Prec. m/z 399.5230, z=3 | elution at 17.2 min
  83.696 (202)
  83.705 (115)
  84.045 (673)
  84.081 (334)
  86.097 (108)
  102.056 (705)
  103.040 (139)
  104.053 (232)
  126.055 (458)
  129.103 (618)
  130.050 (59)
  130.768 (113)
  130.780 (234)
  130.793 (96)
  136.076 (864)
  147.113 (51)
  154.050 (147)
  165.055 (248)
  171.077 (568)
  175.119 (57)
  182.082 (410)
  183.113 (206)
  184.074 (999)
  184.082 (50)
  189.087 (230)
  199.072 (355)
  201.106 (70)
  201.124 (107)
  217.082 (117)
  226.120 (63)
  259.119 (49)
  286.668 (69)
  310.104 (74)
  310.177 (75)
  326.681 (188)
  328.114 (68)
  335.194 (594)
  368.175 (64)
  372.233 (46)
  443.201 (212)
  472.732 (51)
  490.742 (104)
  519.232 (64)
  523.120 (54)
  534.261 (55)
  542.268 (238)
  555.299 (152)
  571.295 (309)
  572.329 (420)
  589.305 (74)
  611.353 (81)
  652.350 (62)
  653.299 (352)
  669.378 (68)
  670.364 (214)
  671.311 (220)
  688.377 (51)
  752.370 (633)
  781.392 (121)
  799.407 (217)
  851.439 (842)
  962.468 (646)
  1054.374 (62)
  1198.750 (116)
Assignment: ESEVNRGDKY, 0.99
Modified residues: none; Theoretical neutral mass: 1195.5469 Da; Precursor mass error: +0.2 ppm; Matched intensity: 42%; Bond coverage: 6 of 9; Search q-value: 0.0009; Source protein: Kinesin-1 heavy chain (KIF5B, P33176); Location: 20-29; Protein's organism: Homo sapiens; Residues whose order the peaks leave open: N5-D8
Fragment matches:
- 84.045: imm. E-18
- 84.081: imm. K-17
- 102.056: a1
- 136.076: imm. Y
- 182.082: y1
- 189.087: a2
- 199.072: b2-18
- 217.082: b2
- 310.177: y2
- 328.114: b3-18
- 368.175: y6-17^2
- 443.201: int(NRGD)
- 490.742: y8^2
- 534.261: y9^2
- 752.370: y6
- 851.439: y7
- 962.468: y8-18

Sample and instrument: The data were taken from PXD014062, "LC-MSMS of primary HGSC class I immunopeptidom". Species sampled: Homo sapiens. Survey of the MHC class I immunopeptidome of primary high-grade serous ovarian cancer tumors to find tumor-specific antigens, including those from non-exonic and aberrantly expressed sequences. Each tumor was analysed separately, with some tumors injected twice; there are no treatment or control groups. Conditions of this sample: material: ovarian tumor tissue; clinical group: high-grade serous ovarian carcinoma; extract: MHC class I immunoprecipitated peptides (W6/32). Protease treatment was omitted before the peptides were measured. Recorded on Q Exactive HF.